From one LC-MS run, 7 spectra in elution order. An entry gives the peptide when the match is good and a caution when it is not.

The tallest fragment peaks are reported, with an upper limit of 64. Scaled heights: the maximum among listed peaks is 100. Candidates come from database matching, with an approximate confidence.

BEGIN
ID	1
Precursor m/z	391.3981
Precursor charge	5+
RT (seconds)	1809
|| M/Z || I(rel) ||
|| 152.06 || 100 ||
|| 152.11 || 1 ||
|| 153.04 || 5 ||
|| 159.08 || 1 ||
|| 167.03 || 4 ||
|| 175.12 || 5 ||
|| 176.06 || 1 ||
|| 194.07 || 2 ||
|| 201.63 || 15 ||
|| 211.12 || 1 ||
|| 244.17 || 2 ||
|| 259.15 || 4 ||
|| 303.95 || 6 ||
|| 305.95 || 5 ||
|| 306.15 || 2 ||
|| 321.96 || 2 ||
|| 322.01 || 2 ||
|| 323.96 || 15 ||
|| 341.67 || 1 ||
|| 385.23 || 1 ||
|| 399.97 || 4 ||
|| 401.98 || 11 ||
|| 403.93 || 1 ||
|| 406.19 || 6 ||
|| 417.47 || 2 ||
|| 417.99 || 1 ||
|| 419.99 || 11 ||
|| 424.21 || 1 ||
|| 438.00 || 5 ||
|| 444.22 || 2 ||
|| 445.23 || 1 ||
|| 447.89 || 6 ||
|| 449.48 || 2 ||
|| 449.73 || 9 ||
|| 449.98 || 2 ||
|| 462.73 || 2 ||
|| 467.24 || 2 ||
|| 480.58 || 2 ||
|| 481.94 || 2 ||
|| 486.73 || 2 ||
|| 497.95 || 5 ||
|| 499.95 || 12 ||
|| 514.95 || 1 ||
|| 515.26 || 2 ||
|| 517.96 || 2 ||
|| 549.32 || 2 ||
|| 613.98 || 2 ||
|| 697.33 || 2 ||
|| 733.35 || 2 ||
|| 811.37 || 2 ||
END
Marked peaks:
* 159.08 = b2+
* 175.12 = y1+
* 201.63 = y3++
* 259.15 = y4++
* 385.23 = y3-NH3+
* 424.21 = y12+++
* 444.22 = b4+
* 447.89 = y13+++
* 486.73 = y9++
* 515.26 = b5+
Candidate: SAERAPAAARPEGGDN(deam)ARR (prob. 0.90)

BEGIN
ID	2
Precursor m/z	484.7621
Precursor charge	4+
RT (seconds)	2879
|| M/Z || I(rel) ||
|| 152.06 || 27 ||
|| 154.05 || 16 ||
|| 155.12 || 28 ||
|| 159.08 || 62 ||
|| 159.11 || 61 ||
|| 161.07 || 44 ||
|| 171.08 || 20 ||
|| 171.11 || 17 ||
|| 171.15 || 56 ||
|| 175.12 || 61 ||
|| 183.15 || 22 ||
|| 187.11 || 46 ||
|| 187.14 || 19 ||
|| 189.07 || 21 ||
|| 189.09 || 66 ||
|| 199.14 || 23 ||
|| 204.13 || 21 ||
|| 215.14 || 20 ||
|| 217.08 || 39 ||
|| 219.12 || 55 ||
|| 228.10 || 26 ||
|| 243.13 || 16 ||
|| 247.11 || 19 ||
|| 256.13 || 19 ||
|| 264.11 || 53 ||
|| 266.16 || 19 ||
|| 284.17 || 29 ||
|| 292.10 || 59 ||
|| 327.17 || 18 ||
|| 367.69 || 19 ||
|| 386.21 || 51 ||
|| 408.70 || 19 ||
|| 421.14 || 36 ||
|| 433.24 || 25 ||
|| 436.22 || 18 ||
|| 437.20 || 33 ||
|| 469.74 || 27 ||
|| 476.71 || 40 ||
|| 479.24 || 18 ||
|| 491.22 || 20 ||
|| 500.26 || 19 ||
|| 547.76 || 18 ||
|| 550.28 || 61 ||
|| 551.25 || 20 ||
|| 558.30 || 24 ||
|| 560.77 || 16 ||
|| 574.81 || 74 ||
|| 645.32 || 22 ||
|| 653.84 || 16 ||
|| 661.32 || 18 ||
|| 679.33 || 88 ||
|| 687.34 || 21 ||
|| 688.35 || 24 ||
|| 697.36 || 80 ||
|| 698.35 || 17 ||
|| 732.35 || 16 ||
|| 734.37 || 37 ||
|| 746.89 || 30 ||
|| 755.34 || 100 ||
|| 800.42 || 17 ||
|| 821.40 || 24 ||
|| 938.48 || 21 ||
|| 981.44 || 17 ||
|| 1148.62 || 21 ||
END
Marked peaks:
* 159.08 = b2+
* 228.10 = b3-H2O+
* 256.13 = int(GTP)
* 327.17 = b4-H2O+
* 433.24 = y4+
* 469.74 = y8++
* 574.81 = y10++
* 645.32 = y6+
* 653.84 = y12++
* 688.35 = y13-H2O++
* 697.36 = y13++
* 746.89 = y14++
* 938.48 = y8+
* 1148.62 = y10+
Candidate: ASSVVVSGTPIHRPN(deam)GQTK (prob. 0.85)

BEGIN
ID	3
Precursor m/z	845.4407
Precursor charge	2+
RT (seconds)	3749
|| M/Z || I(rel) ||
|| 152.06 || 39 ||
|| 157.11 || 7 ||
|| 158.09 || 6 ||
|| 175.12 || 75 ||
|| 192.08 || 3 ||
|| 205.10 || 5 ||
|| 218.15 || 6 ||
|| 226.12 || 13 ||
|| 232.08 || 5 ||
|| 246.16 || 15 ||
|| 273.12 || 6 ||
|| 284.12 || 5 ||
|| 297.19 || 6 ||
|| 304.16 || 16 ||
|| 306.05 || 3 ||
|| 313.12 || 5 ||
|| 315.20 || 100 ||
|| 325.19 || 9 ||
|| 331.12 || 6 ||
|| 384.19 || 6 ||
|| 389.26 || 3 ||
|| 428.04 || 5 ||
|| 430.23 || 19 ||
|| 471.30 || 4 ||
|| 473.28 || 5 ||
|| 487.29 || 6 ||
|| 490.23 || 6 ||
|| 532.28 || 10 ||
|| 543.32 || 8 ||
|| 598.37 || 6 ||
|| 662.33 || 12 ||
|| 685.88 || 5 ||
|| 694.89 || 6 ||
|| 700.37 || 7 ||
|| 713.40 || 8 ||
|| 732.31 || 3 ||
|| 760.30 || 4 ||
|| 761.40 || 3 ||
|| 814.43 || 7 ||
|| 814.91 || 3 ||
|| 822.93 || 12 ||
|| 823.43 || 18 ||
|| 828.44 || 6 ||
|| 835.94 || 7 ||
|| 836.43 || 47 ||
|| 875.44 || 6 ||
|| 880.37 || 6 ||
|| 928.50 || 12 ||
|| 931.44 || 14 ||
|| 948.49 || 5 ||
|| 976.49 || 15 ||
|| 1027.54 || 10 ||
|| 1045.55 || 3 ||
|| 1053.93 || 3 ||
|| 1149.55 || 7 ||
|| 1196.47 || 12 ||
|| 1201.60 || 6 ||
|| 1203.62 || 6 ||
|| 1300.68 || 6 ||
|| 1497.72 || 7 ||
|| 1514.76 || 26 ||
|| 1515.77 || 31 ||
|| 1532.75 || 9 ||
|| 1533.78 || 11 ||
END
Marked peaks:
* 157.11 = y1-H2O+
* 158.09 = y1-NH3+
* 175.12 = y1+
* 273.12 = y2-NH3+
* 325.19 = int(PQV)
* 662.33 = b6+
* 700.37 = b13++
* 713.40 = y6+
* 761.40 = b7+
* 814.43 = y7+
* 835.94 = precursor-H2O++
* 836.43 = precursor-NH3++
* 875.44 = b8+
* 948.49 = a9+
* 976.49 = b9+
* 1027.54 = y9+
* 1201.60 = b11+
* 1300.68 = b12+
* 1497.72 = b14-NH3+
* 1514.76 = b14+
* 1515.77 = y14-NH3+
* 1532.75 = y14+
Candidate: RGGYVEVNTPQVVDR isolated at M+1 (prob. 0.99)

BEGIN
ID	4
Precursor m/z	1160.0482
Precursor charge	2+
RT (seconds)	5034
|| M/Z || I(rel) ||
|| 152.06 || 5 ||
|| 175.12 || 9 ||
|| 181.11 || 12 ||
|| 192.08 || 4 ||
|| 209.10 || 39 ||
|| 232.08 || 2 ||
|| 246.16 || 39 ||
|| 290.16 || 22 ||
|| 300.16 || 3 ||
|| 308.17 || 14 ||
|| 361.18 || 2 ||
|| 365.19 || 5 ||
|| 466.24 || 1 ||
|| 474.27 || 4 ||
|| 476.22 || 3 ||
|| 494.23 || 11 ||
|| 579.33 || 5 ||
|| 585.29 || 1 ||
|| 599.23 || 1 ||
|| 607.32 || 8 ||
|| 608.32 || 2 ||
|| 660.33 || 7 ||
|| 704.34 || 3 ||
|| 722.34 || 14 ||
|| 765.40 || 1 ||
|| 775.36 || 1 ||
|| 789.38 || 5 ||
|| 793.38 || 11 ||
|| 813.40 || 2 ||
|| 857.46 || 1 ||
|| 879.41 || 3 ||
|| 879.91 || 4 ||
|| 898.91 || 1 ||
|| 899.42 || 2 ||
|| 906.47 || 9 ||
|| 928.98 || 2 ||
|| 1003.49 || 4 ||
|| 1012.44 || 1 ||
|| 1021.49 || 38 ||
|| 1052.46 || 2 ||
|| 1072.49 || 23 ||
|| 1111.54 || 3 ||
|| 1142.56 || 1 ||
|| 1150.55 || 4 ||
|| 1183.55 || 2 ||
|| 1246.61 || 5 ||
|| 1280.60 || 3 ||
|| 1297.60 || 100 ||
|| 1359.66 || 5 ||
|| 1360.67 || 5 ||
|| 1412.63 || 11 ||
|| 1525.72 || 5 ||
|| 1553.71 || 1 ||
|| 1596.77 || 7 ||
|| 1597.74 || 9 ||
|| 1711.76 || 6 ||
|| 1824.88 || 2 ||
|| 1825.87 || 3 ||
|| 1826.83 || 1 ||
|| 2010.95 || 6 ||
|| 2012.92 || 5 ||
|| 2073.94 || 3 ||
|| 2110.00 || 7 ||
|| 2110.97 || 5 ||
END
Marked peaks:
* 175.12 = y1+
* 181.11 = a2+
* 209.10 = b2+
* 246.16 = y2+
* 290.16 = b3-H2O+
* 300.16 = int(GEL)
* 308.17 = b3+
* 361.18 = y3+
* 365.19 = b4+
* 466.24 = a5+
* 474.27 = y4+
* 476.22 = b5-H2O+
* 494.23 = b5+
* 579.33 = a6+
* 585.29 = y5-H2O+
* 607.32 = b6+
* 660.33 = y6+
* 704.34 = b7-H2O+
* 722.34 = b7+
* 775.36 = b8-H2O+
* 789.38 = y7+
* 793.38 = b8+
* 906.47 = b9+
* 1003.49 = b10-H2O+
* 1021.49 = b10+
* 1072.49 = y10+
* 1150.55 = precursor-H2O++
* 1246.61 = b12+
* 1297.60 = y12+
* 1412.63 = y13+
* 1525.72 = y14+
* 1596.77 = y15+
* 1711.76 = y16+
* 1824.88 = y17+
* 1825.87 = y17+ isotope
* 1826.83 = b18-H2O+
* 2010.95 = y19+
* 2110.00 = y20+
Candidate: HAVGELDALDPQPGEEGELDAR isolated at M+1 (prob. 0.99)

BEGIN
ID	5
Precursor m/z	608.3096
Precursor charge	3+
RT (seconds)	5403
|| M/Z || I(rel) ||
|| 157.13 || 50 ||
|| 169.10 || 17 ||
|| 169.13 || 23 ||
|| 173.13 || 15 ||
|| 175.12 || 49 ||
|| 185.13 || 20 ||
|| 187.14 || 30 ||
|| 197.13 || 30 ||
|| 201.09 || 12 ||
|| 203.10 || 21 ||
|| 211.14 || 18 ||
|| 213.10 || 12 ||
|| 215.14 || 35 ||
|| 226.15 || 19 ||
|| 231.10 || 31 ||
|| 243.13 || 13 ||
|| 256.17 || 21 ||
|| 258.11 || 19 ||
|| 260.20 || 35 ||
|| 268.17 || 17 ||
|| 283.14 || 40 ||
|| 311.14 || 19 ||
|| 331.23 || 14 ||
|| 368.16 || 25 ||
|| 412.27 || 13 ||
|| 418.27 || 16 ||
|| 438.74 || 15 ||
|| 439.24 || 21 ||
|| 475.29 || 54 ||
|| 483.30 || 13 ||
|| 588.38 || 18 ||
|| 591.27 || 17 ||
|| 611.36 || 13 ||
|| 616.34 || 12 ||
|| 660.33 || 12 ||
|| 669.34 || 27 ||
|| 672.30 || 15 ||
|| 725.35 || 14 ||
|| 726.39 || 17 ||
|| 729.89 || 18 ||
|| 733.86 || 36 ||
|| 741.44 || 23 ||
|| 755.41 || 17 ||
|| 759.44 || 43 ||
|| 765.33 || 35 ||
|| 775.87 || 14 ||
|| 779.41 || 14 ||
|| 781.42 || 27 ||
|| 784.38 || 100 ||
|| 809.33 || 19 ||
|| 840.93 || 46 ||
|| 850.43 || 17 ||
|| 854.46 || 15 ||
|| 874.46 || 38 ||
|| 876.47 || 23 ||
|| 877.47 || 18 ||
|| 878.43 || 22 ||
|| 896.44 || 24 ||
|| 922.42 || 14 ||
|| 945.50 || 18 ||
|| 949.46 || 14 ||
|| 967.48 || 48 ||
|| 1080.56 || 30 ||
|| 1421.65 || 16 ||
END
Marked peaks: none made
Candidate: no reliable match

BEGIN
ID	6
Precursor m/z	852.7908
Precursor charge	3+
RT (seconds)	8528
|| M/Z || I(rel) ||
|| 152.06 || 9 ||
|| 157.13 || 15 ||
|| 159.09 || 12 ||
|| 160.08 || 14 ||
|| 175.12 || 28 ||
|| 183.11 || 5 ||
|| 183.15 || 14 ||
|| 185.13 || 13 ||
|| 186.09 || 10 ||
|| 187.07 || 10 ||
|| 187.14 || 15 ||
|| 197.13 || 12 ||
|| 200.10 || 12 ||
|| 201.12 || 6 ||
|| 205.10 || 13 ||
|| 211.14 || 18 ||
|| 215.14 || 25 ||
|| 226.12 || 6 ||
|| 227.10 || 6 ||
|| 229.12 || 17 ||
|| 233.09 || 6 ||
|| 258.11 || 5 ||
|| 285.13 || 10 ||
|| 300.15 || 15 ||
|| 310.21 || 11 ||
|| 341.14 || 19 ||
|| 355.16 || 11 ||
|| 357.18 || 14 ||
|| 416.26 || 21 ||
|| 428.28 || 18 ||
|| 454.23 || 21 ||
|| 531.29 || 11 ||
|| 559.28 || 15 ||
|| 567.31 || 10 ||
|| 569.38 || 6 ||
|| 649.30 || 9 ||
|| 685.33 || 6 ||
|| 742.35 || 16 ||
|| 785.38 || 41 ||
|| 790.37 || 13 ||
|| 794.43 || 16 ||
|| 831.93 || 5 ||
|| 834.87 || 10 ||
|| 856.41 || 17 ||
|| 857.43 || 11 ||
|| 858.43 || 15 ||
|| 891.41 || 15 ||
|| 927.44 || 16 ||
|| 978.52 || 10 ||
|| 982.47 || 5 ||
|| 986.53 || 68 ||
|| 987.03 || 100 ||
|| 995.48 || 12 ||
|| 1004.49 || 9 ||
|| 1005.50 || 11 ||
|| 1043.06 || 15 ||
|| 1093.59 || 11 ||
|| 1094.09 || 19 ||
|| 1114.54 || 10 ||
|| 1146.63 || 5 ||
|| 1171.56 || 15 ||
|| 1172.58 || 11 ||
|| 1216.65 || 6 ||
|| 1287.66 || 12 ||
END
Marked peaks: none made
Candidate: no peptide assigned

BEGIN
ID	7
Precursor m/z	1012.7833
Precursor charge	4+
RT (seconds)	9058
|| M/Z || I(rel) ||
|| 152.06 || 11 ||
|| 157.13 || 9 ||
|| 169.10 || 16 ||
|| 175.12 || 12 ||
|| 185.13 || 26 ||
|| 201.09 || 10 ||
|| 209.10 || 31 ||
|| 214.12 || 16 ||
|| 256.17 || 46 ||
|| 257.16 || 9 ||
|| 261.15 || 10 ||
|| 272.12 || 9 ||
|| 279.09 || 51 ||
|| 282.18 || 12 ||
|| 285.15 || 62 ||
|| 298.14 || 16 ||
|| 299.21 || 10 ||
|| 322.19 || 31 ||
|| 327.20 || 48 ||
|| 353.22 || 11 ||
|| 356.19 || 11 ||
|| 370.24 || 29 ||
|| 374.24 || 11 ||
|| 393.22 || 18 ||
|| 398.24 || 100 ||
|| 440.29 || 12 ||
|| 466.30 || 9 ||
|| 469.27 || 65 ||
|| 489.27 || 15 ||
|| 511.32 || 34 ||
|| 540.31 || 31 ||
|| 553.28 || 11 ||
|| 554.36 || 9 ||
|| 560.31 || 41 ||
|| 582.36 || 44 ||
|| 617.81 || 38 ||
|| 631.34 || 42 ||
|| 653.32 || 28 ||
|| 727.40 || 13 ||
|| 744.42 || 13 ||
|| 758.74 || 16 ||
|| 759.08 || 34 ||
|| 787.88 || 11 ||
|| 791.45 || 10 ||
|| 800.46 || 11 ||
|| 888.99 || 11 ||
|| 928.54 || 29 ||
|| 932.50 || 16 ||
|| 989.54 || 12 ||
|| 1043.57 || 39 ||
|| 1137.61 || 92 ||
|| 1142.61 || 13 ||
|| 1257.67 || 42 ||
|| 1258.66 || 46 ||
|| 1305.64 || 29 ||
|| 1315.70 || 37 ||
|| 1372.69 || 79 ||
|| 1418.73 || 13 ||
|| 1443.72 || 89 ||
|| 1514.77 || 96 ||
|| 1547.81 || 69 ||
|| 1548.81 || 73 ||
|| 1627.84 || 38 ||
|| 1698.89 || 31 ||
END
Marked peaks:
* 175.12 = y1+
* 209.10 = b2+
* 272.12 = int(AEA)
* 285.15 = int(LNG)
* 298.14 = int(PAE)
* 322.19 = b3+
* 327.20 = int(TKP)
* 356.19 = int(LNGA)
* 393.22 = b4+
* 398.24 = int(ILNG)
* 469.27 = y8++
* 540.31 = y10++
* 553.28 = b11++
* 617.81 = b12++
* 653.32 = b13++
* 758.74 = y21+++
* 759.08 = y21+++ isotope
* 791.45 = b8+
* 800.46 = y7+
* 888.99 = y16++
* 932.50 = y17++
* 1137.61 = y21++
* 1258.66 = y24++
* 1305.64 = b13+
* 1418.73 = b14+
* 1514.77 = b15-NH3+
* 1547.81 = y14+
* 1548.81 = y14+ isotope
* 1627.84 = b16-H2O+
Candidate: AHIALGDLDQAEAILNGAPAEISTKPELEAAHAQLELAR isolated at M+1 (prob. 0.75); else AHIALGDLDQAEAILN(deam)GAPAEISTKPELEAAHAQLELAR (prob. 0.15)
The extra dalton could be deamidation or an isotope peak.

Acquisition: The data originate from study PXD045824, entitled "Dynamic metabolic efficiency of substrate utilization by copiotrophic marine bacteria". The study covers Alteromonas macleodii and Ruegeria pomeroyi DSS-3. Recorded for this sample: strain: DSS-3; material: cells; medium: glucose + acetate. The proteins underwent trypsin digestion. Acquisition was done on Orbitrap Fusion.